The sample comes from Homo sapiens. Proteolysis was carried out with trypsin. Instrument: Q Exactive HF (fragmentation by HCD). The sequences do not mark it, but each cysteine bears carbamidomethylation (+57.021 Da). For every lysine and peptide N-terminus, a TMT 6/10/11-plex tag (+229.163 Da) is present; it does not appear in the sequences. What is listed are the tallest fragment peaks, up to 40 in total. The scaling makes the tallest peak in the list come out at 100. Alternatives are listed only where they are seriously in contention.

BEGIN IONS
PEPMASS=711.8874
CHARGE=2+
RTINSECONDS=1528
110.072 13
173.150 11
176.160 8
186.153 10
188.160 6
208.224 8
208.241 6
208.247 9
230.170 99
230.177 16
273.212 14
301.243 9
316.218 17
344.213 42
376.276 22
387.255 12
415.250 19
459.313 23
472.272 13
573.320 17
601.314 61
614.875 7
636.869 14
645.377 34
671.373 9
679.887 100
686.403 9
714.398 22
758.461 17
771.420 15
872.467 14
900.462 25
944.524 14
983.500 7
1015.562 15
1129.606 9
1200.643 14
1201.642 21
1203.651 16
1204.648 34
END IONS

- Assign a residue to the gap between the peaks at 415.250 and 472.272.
  Delta = 57.022; match: glycine (G) (residue mass 57.021).

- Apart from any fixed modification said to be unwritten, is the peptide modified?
  Yes, the peptide is modified: oxidation on M8.

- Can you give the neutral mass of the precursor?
  1421.760 Da, where the mass equals 2 times (m/z − 1.00728).

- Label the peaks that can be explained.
  376.276 (y1 +K), 344.213 (b1 +N), 415.250 (b2 +A), 472.272 (b3 +G), 601.314 (b4 +E), 714.398 (b5 +I), 771.420 (b6 +G), 900.462 (b7 +E), 459.313 (y2-CH4SO), 645.377 (y4-CH4SO), 758.461 (y5-CH4SO), 944.524 (y7-CH4SO), 1015.562 (y8-CH4SO), 983.500 (b8-CH4SO), 316.218 (a1), 387.255 (a2), 573.320 (a4), 686.403 (a5), 872.467 (a7), 679.887 (prec-CH4SO²⁺), 230.170 (tag ion)

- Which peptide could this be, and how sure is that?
  NAGEIGEM[Oxidation]K (very high)